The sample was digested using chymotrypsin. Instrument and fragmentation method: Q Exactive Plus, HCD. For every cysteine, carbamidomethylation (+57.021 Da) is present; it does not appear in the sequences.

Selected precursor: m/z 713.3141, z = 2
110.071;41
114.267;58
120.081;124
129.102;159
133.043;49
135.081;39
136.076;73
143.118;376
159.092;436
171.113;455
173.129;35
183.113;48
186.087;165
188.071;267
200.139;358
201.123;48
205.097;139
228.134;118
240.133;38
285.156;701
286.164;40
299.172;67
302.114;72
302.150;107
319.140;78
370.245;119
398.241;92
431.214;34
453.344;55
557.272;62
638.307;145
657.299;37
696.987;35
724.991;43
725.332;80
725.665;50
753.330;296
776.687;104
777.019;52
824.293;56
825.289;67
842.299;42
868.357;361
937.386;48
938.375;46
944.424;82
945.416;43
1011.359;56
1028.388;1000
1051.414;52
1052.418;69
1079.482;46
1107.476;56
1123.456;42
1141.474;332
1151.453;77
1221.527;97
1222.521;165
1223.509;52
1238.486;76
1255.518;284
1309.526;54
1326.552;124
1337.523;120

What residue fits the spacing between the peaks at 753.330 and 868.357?
Gap 115.027: aspartate (D), residue mass 115.027.

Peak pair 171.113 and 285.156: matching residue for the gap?
The step is 114.043; asparagine (N) has residue mass 114.043 and matches it.

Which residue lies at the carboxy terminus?
That is tryptophan (W).

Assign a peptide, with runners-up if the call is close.
- VANLCDDRYNW - 0.99

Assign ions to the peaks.
1028.388 y7, 285.156 b3, 171.113 b2, 159.092 imm. W, 143.118 a2, 868.357 y6, 200.139 internal NL-CO, 1141.474 y8, 753.330 y5, 1255.518 y9, 186.087 internal AN, 638.307 y4, 205.097 y1, 1326.552 y10, 370.245 a4, 228.134 internal NL, 1221.527 b10, 398.241 b4, 944.424 b8, 319.140 y2, 1238.486 y9-NH3, 136.076 imm. Y, 302.114 y2-NH3, 299.172 internal ANL, 1011.359 y7-NH3, 1309.526 y10-NH3, 133.043 imm. C(cam), 1123.456 y8-H2O